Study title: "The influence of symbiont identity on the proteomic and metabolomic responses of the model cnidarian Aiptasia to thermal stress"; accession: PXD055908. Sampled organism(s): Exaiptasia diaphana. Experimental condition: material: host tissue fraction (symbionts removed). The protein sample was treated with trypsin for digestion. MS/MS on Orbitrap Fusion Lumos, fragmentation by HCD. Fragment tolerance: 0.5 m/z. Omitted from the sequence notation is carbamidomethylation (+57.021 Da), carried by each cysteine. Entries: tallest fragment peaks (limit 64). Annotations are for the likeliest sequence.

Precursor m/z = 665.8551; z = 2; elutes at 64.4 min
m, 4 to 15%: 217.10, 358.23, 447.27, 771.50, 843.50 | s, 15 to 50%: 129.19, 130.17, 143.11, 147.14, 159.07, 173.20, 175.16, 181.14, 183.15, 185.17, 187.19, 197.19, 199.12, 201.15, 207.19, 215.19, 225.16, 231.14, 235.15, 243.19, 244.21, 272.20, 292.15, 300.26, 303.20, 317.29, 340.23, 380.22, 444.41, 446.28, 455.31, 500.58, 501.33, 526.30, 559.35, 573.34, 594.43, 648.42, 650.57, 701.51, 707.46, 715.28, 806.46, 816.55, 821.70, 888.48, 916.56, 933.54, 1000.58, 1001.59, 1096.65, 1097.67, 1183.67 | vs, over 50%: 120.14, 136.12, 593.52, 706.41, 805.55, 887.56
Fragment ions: {"y(1)-H2O": 129.19, "immonium Y": 136.12, "y(1)": 147.14, "a(2)": 207.19, "b(2)-H2O": 217.10, "b(2)": 235.15, "y(2)-NH3": 243.19, "y(3)-NH3": 300.26, "y(3)": 317.29, "b(3)-H2O": 380.22, "y(4)": 446.28, "b(4)": 526.30, "y(5)": 593.52, "y(5) isotope": 594.43, "y(6)": 706.41, "y(6) isotope": 707.46, "y(7)": 805.55, "y(7) isotope": 806.46, "y(8)-NH3": 916.56, "y(8)": 933.54, "y(9)": 1096.65, "y(9) isotope": 1097.67, "y(10)": 1183.67}
Hits:
1. FSYQVLFEGIK (very strong, 99%)
Theoretical neutral mass: 1329.6969 Da; Matched intensity: 43%; Protein match: MAM and LDL-receptor class A domain-containing protein 1-like (A0A913XHN7); Organism: Exaiptasia diaphana; Precursor neutral mass: 1329.696 Da; Residues the ladder does not order: G9-I10